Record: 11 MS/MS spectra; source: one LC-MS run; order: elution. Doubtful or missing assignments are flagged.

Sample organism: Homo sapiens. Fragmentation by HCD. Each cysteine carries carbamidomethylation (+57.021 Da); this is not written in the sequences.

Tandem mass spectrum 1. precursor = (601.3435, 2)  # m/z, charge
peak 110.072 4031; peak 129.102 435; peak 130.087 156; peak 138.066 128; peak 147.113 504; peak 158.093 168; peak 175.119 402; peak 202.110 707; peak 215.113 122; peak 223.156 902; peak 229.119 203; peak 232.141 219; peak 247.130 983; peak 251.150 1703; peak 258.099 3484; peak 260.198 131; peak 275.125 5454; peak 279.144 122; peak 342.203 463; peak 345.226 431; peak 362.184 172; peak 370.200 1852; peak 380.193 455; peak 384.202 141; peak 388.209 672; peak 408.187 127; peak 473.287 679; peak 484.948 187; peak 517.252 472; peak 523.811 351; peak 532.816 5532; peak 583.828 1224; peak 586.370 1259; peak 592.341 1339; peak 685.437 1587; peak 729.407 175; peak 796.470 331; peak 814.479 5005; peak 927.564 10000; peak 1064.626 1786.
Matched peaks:
mz,ion
110.072,imm H
158.093,y(1)-NH3+
175.119,y(1)+
215.113,y(2)-NH3+
223.156,int(HL-CO)
229.119,int(EV)
232.141,y(2)+
247.130,a(2)+
251.150,int(HL)
275.125,b(2)+
342.203,int(LEV)
345.226,y(3)+
362.184,int(HLE-H2O)
370.200,b(3)-H2O+
380.193,int(HLE)
388.209,b(3)+
473.287,y(4)+
517.252,b(4)+
523.811,y(9)-H2O++
532.816,y(9)++
586.370,y(5)+
592.341,prec-H2O++
685.437,y(6)+
729.407,b(6)+
796.470,y(7)-H2O+
814.479,y(7)+
927.564,y(8)+
1064.626,y(9)+
Match: HHLEVLQLGR
Assignment confidence: near certain, 99%
Mods: none; Mass error: -0.2 ppm; Intensity explained: 86%; Protein match: Leucine-rich repeat-containing protein 4 (LRRC4, Q9HBW1); Position in protein: 99-108

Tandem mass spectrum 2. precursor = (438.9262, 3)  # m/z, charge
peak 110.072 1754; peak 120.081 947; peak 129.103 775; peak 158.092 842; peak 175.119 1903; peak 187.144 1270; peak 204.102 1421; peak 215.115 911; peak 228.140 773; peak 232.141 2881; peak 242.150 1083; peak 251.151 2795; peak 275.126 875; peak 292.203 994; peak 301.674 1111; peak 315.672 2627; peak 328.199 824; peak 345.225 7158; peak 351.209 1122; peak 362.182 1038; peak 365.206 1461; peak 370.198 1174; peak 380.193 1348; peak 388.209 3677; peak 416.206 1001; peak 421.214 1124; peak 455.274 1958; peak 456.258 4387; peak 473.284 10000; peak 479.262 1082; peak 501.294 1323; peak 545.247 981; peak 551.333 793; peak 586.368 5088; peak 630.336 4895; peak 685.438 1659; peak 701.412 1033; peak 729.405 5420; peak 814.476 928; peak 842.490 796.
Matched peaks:
mz,ion
110.072,imm H
158.092,y(1)-NH3+
175.119,y(1)+
215.115,y(2)-NH3+
232.141,y(2)+
242.150,int(LQ)
251.151,b(2)+
275.126,int(HH)
315.672,b(5)++
328.199,y(3)-NH3+
345.225,y(3)+
362.182,int(HLE-H2O)
365.206,b(6)++
370.198,b(3)-H2O+
380.193,int(HLE)
388.209,b(3)+
455.274,y(4)-H2O+
456.258,y(4)-NH3+
473.284,y(4)+
479.262,int(HLEV)
501.294,b(4)+
586.368,y(5)+
630.336,b(5)+
685.438,y(6)+
701.412,a(6)+
729.405,b(6)+
814.476,y(7)+
842.490,b(7)+
Match: LHHLEVLQLGR
Assignment confidence: near certain, 99%
Mods: none; Mass error: -0.0 ppm; Intensity explained: 85%; Protein match: Leucine-rich repeat-containing protein 4 (LRRC4, Q9HBW1); Position in protein: 98-108

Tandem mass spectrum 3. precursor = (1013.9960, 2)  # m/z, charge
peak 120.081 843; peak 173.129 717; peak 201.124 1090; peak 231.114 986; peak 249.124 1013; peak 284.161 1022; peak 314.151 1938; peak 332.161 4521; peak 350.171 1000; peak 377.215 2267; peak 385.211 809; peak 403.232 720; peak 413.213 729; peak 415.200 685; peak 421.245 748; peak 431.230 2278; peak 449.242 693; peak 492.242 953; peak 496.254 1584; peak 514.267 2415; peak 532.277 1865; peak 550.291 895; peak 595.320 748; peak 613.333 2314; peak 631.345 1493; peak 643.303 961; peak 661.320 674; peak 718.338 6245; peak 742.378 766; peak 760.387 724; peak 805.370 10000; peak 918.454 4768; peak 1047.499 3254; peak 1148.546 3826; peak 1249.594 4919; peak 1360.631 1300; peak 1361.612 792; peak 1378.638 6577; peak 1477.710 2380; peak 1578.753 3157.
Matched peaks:
mz,ion
120.081,imm F
173.129,int(TV-CO)
201.124,int(TV)
231.114,b(2)-H2O+
249.124,b(2)+
332.161,b(3)-H2O+
350.171,b(3)+
377.215,y(3)+
421.245,a(4)+
431.230,b(4)-H2O+
449.242,b(4)+
492.242,y(4)+
532.277,b(5)-H2O+
550.291,b(5)+
631.345,b(6)-H2O+
718.338,y(6)+
760.387,b(7)-H2O+
805.370,y(7)+
918.454,y(8)+
1047.499,y(9)+
1148.546,y(10)+
1249.594,y(11)+
1360.631,y(12)-H2O+
1361.612,y(12)-NH3+
1378.638,y(12)+
1477.710,y(13)+
1578.753,y(14)+
Match: FTTVTVETTEISPEDTTR
Assignment confidence: near certain, 99%
Mods: none; Mass error: +1.6 ppm; Intensity explained: 82%; Protein match: Leucine-rich repeat-containing protein 4 (LRRC4, Q9HBW1); Position in protein: 454-471

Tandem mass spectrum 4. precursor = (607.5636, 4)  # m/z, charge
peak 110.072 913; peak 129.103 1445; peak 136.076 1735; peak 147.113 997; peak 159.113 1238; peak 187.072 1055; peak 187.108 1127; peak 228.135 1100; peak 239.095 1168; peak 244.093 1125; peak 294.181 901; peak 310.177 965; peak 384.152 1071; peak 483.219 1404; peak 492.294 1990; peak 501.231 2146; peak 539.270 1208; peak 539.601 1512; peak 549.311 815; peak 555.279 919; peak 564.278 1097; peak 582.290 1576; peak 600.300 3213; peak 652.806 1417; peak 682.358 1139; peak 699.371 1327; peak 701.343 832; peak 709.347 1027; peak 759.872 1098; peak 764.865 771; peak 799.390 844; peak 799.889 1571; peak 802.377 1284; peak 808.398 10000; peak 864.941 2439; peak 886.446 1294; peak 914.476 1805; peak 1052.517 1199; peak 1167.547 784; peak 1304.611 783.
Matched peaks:
mz,ion
110.072,imm H
129.103,y(1)-H2O+
136.076,imm Y
147.113,y(1)+
159.113,a(2)+
187.072,int(GE)
187.108,b(2)+
228.135,int(IN)
244.093,int(GEG)
310.177,y(2)+
483.219,b(6)-H2O+
501.231,b(6)+
539.270,y(13)+++
539.601,y(13)+++ M+1
564.278,int(PTIHD)
582.290,b(7)-H2O+
600.300,b(7)+
652.806,y(10)++
699.371,b(8)+
701.343,int(PTIHDH)
709.347,y(11)++
759.872,y(12)++
799.390,y(13)-H2O++
799.889,y(13)-NH3++
802.377,y(6)+
808.398,y(13)++
864.941,y(14)++
914.476,y(15)++
1052.517,y(8)+
1167.547,y(9)+
1304.611,y(10)+
Match: VSGEGAVVLPTIHDHINYNTYK
Assignment confidence: near certain, 99%
Mods: none; Mass error: +0.9 ppm; Intensity explained: 83%; Protein match: Leucine-rich repeat-containing protein 4 (LRRC4, Q9HBW1); Position in protein: 590-611

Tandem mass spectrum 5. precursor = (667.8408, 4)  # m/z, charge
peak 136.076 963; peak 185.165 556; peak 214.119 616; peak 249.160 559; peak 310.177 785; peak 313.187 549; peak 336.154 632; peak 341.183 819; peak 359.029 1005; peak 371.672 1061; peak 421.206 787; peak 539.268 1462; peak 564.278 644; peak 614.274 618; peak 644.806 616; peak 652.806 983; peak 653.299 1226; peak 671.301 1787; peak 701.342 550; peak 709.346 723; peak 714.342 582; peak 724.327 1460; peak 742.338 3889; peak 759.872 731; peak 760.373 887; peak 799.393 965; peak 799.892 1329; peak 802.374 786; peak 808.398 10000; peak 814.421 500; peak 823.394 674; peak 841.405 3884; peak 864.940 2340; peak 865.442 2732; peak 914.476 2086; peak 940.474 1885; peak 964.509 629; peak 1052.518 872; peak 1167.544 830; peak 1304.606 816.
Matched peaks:
mz,ion
136.076,imm Y
214.119,a(3)+
310.177,y(2)+
313.187,a(4)+
336.154,y(5)-NH3++
341.183,b(4)+
539.268,y(13)+++
564.278,int(PTIHD)
614.274,b(7)+
652.806,y(10)++
671.301,b(8)+
701.342,int(PTIHDH)
709.346,y(11)++
714.342,a(9)+
724.327,b(9)-H2O+
742.338,b(9)+
759.872,y(12)++
760.373,y(12)++ M+1
799.393,y(13)-H2O++
799.892,y(13)-NH3++
802.374,y(6)+
808.398,y(13)++
823.394,b(10)-H2O+
841.405,b(10)+
864.940,y(14)++
865.442,y(14)++ M+1
914.476,y(15)++
940.474,b(11)+
1052.518,y(8)+
1167.544,y(9)+
1304.606,y(10)+
Match: PSGVSGEGAVVLPTIHDHINYNTYK
Assignment confidence: near certain, 99%
Mods: none; Mass error: +1.8 ppm; Intensity explained: 87%; Protein match: Leucine-rich repeat-containing protein 4 (LRRC4, Q9HBW1); Position in protein: 587-611

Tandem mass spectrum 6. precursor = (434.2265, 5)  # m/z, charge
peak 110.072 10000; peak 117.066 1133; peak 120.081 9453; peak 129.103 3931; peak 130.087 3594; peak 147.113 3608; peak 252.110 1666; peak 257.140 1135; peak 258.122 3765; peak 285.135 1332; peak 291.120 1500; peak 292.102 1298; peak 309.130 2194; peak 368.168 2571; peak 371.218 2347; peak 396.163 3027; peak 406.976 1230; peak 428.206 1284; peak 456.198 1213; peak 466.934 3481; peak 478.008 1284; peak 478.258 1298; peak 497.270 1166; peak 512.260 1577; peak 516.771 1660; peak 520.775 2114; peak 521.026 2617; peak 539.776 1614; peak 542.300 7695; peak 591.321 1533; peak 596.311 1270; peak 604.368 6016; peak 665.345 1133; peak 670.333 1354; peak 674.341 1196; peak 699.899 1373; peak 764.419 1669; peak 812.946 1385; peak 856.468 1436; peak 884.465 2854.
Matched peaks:
mz,ion
110.072,imm H
117.066,a(2)+
120.081,imm F
129.103,y(1)-H2O+
130.087,y(1)-NH3+
147.113,y(1)+
252.110,int(NH)
257.140,int(HF-CO)
285.135,int(HF)
309.130,int(GNH)
368.168,a(4)+
371.218,y(7)++
396.163,b(4)+
456.198,int(GNHF)
466.934,y(13)+++
542.300,y(15)+++
591.321,y(16)+++
604.368,y(6)+
674.341,b(19)+++
699.899,y(13)++
764.419,y(14)++
812.946,y(15)++
Match: SGNHFPEIRPGSFHGLSSLK
Assignment confidence: very likely, 90%
Mods: none; Mass error: -0.4 ppm; Intensity explained: 70%; Protein match: Leucine-rich repeat-containing protein 4 (LRRC4, Q9HBW1); Position in protein: 226-245

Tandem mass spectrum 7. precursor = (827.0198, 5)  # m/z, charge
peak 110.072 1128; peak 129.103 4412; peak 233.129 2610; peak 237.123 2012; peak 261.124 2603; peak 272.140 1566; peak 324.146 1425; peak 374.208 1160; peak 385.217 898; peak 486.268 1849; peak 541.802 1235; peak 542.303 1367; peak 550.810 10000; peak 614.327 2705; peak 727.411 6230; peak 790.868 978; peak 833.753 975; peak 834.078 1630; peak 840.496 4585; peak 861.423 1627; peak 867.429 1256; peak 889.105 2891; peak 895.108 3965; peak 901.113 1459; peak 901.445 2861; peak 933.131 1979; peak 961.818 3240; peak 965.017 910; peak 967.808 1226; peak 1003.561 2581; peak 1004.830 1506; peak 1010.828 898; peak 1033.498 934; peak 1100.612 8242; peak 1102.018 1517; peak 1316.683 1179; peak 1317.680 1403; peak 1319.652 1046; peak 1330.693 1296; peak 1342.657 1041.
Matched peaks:
mz,ion
110.072,imm H
129.103,y(1)-H2O+
233.129,int(PY-CO)
237.123,a(2)+
261.124,int(PY)
324.146,int(HW)
374.208,int(PYI)
385.217,y(3)+
486.268,y(4)+
541.802,y(9)-H2O++
542.303,y(9)-NH3++
550.810,y(9)++
614.327,y(5)+
727.411,y(6)+
790.868,b(14)++
834.078,b(23)+++
840.496,y(7)+
901.445,b(25)+++
965.017,y(17)++
1003.561,y(8)+
1033.498,b(19)++
1100.612,y(9)+
1102.018,b(20)++
1316.683,y(11)+
1317.680,y(11)+ M+1
1342.657,b(25)-H2O++
Match: TYKPAHGAHWTENSLGN[Deamidated]SLHPTVTTISEPYIIQTHTK
Assignment confidence: likely, 70%
Competing matches: TYKPAHGAHWTEN[Deamidated]SLGNSLHPTVTTISEPYIIQTHTK - long shot, 10%; TYKPAHGAHWTENSLGNSLHPTVTTISEPYIIQTHTK at M+1 - long shot, 10%
Protein match: Leucine-rich repeat-containing protein 4 (LRRC4, Q9HBW1); Position in protein: 609-645

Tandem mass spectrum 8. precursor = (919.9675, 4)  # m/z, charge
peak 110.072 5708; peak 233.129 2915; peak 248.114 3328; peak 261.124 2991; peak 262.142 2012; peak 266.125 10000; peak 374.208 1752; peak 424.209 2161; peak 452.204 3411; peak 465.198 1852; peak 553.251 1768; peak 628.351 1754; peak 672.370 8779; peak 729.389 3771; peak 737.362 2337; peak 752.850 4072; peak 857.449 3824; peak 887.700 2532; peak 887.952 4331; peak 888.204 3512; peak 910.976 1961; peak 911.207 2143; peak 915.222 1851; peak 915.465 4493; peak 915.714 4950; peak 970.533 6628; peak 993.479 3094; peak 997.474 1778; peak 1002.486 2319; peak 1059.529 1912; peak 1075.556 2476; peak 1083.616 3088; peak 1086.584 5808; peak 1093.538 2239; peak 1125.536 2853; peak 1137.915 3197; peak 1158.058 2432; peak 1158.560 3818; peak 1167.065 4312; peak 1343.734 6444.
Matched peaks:
mz,ion
110.072,imm H
233.129,int(PY-CO)
248.114,b(3)-H2O+
261.124,int(PY)
262.142,y(2)+
266.125,b(3)+
374.208,int(PYI)
424.209,a(4)+
452.204,b(4)+
553.251,b(5)+
672.370,y(11)++
729.389,y(6)+
752.850,b(14)++
857.449,y(7)+
887.700,y(31)++++
887.952,y(31)++++ M+1
888.204,y(31)++++ M+2
915.222,prec-H2O++++
915.465,prec-NH3++++
915.714,prec-NH3++++ M+1
970.533,y(8)+
993.479,b(19)-H2O++
1002.486,b(19)++
1075.556,y(29)+++
1083.616,y(9)+
1086.584,y(19)++
1093.538,b(21)-H2O++
1158.058,b(22)-H2O++
1158.560,b(22)-NH3++
1167.065,b(22)++
1343.734,y(11)+
Match: GAHWTENSLGNSLHPTVTTISEPYIIQTHTKDK at M+1
Assignment confidence: very likely, 90%
Mods: none; Intensity explained: 86%; Protein match: Leucine-rich repeat-containing protein 4 (LRRC4, Q9HBW1); Position in protein: 615-647

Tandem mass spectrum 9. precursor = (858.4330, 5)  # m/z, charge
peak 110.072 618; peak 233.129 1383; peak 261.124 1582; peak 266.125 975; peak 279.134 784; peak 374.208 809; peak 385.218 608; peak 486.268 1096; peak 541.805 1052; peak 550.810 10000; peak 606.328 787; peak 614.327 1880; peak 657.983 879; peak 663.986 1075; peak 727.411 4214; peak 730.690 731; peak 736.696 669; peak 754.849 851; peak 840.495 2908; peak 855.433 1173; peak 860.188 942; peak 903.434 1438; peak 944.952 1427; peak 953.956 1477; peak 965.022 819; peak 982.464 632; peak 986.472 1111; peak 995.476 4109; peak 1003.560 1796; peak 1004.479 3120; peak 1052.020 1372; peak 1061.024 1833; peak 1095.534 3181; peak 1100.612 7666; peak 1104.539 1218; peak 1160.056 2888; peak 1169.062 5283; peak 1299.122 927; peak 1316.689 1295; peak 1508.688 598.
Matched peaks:
mz,ion
110.072,imm H
233.129,int(PY-CO)
261.124,int(PY)
266.125,int(AHG)
374.208,int(PYI)
385.218,y(3)+
486.268,y(4)+
541.805,y(9)-H2O++
550.810,y(9)++
606.328,y(10)-H2O++
614.327,y(5)+
727.411,y(6)+
840.495,y(7)+
965.022,y(17)++
1003.560,y(8)+
1095.534,b(30)+++
1100.612,y(9)+
1316.689,y(11)+
Match: [Carbamyl]-NTYKPAHGAHWTENSLGNSLHPTVTTISEPYIIQTHTK at M+1
Assignment confidence: toss-up, 60%

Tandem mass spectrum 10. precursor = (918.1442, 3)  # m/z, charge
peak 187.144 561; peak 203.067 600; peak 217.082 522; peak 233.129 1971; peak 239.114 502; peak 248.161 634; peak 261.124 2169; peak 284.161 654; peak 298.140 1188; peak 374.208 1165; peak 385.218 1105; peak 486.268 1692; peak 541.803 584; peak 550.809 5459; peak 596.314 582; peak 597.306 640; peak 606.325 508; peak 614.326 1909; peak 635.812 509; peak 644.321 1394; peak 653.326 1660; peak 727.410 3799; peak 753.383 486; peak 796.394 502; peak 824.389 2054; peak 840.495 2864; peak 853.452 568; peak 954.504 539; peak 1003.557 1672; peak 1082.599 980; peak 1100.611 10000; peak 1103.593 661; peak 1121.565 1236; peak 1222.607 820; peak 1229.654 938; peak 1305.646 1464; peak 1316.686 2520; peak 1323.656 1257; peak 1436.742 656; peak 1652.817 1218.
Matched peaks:
mz,ion
203.067,b(2)+
217.082,int(SE)
233.129,int(PY-CO)
239.114,int(TH)
248.161,y(2)+
261.124,int(PY)
298.140,b(3)-H2O+
374.208,int(PYI)
385.218,y(3)+
486.268,y(4)+
541.803,y(9)-H2O++
550.809,y(9)++
596.314,y(5)-H2O+
606.325,y(10)-H2O++
614.326,y(5)+
653.326,b(13)-H2O++
727.410,y(6)+
753.383,b(15)-H2O++
796.394,a(8)+
824.389,b(8)+
840.495,y(7)+
1003.557,y(8)+
1082.599,y(9)-H2O+
1100.611,y(9)+
1121.565,b(11)+
1222.607,b(12)+
1229.654,y(10)+
1305.646,b(13)-H2O+
1316.686,y(11)+
1323.656,b(13)+
1436.742,b(14)+
1652.817,b(16)+
Match: N[Deamidated]SLGNSLHPTVTTISEPYIIQTHTK
Assignment confidence: near certain, 99%
Mods: deamidation on N1; Mass error: +1.0 ppm; Intensity explained: 91%; Protein match: Leucine-rich repeat-containing protein 4 (LRRC4, Q9HBW1); Position in protein: 621-645

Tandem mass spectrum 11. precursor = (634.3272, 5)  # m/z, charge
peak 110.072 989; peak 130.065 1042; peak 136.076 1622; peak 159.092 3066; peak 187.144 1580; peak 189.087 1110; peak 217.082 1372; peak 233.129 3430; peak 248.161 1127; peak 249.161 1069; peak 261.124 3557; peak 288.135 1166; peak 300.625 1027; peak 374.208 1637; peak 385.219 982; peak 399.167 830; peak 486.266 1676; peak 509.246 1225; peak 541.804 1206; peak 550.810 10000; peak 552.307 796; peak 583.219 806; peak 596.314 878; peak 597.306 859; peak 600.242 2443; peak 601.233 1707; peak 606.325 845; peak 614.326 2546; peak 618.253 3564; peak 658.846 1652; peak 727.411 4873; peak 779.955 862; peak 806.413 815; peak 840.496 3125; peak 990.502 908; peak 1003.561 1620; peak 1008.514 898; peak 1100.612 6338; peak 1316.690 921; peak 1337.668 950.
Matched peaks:
mz,ion
110.072,imm H
136.076,imm Y
159.092,imm W
189.087,int(SE-CO)
217.082,int(SE)
233.129,int(PY-CO)
248.161,y(2)+
261.124,int(PY)
288.135,b(2)+
374.208,int(PYI)
385.219,y(3)+
399.167,b(3)-H2O+
486.266,y(4)+
541.804,y(9)-H2O++
550.810,y(9)++
596.314,y(5)-H2O+
600.242,b(5)-H2O+
606.325,y(10)-H2O++
614.326,y(5)+
618.253,b(5)+
658.846,y(11)++
727.411,y(6)+
840.496,y(7)+
1003.561,y(8)+
1100.612,y(9)+
1316.690,y(11)+
Match: WTENSLGNSLHPTVTTISEPYIIQTHTK
Assignment confidence: very likely, 90%
Mods: none; Mass error: +1.9 ppm; Intensity explained: 81%; Protein match: Leucine-rich repeat-containing protein 4 (LRRC4, Q9HBW1); Position in protein: 618-645